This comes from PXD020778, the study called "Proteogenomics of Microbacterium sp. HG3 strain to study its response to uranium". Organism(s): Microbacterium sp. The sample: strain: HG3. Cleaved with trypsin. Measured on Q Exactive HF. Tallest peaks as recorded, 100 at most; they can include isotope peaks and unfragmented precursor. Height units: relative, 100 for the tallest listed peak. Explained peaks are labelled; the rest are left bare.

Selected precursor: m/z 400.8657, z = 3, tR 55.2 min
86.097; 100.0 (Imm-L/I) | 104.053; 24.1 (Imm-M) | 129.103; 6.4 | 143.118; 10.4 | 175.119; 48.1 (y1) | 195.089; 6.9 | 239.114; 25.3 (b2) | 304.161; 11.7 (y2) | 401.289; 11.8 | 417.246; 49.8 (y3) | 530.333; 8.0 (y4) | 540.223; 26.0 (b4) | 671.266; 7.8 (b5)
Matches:
1) THWDMLLER	99%
Modifications: none; Precursor mass error: -0.4 ppm; Cleavages seen: 6 of 8; Order taken from the database: T1-H2, W3-D4